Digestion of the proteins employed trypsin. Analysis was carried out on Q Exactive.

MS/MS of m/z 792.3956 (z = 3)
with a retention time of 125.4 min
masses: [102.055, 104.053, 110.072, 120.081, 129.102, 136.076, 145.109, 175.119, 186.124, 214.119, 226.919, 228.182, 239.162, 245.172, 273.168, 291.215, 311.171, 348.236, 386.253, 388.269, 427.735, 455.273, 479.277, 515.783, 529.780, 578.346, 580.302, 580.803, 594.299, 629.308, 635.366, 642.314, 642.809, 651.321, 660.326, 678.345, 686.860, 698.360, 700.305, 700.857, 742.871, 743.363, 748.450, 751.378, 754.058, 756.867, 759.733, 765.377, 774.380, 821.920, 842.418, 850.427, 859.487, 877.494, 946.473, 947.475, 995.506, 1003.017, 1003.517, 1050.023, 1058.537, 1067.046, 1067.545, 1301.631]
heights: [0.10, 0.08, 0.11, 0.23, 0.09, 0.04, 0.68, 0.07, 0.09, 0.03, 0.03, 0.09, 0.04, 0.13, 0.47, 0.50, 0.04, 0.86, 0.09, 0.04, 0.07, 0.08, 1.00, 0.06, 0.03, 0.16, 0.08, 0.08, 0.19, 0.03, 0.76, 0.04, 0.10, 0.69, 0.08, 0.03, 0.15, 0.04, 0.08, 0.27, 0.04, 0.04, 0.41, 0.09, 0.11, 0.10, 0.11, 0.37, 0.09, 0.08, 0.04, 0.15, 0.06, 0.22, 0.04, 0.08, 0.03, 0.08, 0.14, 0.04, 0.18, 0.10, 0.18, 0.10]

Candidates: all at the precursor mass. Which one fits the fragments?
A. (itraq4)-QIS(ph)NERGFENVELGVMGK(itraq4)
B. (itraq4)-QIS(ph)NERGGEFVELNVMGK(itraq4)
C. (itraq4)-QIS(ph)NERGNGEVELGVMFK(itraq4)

Candidate A: (itraq4)-QIS(ph)NERGFENVELGVMGK(itraq4).

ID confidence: 99%
Fragment assignments:
E immonium: 102.06
M immonium: 104.05
F immonium: 120.08
cleaved tag: 145.11
NV-CO internal: 186.12
NV internal: 214.12
a1: 245.17
b1: 273.17
y1: 291.22
y2: 348.24
b2: 386.25
b6-H3PO4 2+: 427.74
b3-H3PO4: 455.27
y3: 479.28
b8-H3PO4 2+: 529.78
y4: 578.35
b9-H3PO4 2+: 594.30
y5: 635.37
b10-H3PO4 2+: 651.32
b5-H3PO4: 698.36
b10 2+: 700.31
b11-H3PO4 2+: 700.86
y6: 748.45
parent-H3PO4 3+: 759.73
b12-H3PO4 2+: 765.38
b13-H3PO4 2+: 821.92
b14-H3PO4 2+: 850.43
y7-H2O: 859.49
y7: 877.49
y16-H3PO4 2+: 946.47
y17-H3PO4 2+: 1003.02
y17-H3PO4 2+ 13C: 1003.52
b10-H3PO4: 1301.63